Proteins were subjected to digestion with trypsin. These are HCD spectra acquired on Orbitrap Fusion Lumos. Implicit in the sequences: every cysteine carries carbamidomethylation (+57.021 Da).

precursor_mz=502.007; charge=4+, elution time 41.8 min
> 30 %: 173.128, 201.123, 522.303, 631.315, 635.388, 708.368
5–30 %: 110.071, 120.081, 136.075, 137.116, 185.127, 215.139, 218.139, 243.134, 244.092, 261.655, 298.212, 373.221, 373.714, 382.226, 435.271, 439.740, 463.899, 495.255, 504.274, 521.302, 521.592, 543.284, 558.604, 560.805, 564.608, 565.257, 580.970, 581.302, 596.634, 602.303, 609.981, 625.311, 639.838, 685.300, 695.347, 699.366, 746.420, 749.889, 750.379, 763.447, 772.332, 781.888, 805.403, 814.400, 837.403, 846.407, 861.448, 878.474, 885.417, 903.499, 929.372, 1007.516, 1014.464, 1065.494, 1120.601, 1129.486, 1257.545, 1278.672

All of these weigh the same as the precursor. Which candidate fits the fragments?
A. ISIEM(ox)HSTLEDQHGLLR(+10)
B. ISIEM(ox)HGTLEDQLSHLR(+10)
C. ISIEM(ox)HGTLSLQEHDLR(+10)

Chosen: B (ISIEM(ox)HGTLEDQLSHLR(+10)).

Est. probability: 0.98
Fragment annotation: 185.127 -> y1+, 298.212 -> y2+, 435.271 -> y3+, 218.139 -> y3++, 522.303 -> y4+, 261.655 -> y4++, 635.388 -> y5+, 763.447 -> y6+, 382.226 -> y6++, 878.474 -> y7+, 439.740 -> y7++, 1007.516 -> y8+, 1120.601 -> y9+, 560.805 -> y9++, 1278.672 -> y11+, 639.838 -> y11++, 708.368 -> y12++, 781.888 -> y13++, 521.592 -> y13+++, 846.407 -> y14++, 564.608 -> y14+++, 602.303 -> y15+++, 631.315 -> y16+++, 201.123 -> b2+, 885.417 -> b8+, 746.420 -> y6-NH3+, 373.221 -> y6-H2O++, 373.714 -> y6-NH3++, 861.448 -> y7-NH3+, 495.255 -> y8-H2O++, 699.366 -> y12-H2O++, 749.889 -> y13-CH4SO++, 837.403 -> y14-H2O++, 173.128 -> a2+, 215.139 -> internal TL, 243.134 -> internal IE, 244.092 -> internal DQ, 110.071 -> Imm-H